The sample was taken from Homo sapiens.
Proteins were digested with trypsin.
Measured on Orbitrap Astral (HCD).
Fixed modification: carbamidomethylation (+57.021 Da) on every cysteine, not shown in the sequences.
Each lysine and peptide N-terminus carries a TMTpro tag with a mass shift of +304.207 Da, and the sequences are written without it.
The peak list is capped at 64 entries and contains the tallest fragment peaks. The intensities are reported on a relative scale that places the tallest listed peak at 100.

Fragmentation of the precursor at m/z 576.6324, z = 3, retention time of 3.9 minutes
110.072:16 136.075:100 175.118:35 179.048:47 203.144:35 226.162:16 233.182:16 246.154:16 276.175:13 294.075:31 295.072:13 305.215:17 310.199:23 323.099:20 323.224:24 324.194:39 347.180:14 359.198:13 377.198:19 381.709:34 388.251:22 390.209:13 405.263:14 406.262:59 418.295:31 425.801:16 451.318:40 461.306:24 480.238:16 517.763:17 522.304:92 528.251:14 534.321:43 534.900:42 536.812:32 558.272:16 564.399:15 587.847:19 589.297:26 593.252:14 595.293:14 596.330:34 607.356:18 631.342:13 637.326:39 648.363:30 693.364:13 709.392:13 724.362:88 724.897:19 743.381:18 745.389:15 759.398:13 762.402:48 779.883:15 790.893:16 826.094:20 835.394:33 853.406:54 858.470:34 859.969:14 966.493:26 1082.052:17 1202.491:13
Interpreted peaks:
y1: 175.118
y2: 246.154
y4: 522.304
y5: 637.326
y6: 724.362
y7: 853.406
y8: 966.493
b1: 406.262
b2: 534.321
b3: 648.363
b4: 762.402
y7-H2O: 835.394
b3-NH3: 631.342
b4-NH3: 745.389
b5-NH3: 858.470
immonium Y: 136.075
whole tag: 305.215
Suggested sequence: TQNNLESDYLAR, 99%
Mass error: -3.3 ppm
Bonds covered: 10 of 11
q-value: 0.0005
Precursor neutral mass: 1726.875 Da